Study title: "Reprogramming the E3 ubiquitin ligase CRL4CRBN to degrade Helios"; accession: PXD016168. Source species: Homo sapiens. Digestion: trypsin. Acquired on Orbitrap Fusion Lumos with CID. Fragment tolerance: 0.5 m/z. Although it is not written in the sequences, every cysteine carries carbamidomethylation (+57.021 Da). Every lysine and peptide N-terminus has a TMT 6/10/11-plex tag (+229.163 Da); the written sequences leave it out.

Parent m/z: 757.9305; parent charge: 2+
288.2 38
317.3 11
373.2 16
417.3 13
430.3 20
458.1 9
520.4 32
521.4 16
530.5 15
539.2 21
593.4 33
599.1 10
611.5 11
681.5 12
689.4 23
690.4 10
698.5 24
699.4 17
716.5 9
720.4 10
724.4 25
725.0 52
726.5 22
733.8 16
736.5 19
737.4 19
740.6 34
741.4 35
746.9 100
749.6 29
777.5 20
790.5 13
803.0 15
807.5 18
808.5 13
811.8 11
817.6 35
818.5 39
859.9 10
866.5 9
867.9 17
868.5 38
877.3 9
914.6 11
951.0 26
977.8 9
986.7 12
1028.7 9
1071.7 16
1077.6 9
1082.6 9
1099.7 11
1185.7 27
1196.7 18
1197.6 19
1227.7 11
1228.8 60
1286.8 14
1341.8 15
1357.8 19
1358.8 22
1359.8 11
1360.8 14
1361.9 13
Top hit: TGGPFQPLAEIR
ID confidence: 90%
PTMs: only the fixed ones
Mass error: +0.6 ppm
Bonds covered: 4 of 11
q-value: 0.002
Observed mass: 1513.846 Da
Fragment matches: 288.2 y2, 817.6 b6, 698.5 y6, 689.4 b5, 417.3 y3 or a3, 681.5 y6-NH3, 914.6 b7, 1227.7 b10, 690.4 b5 isotope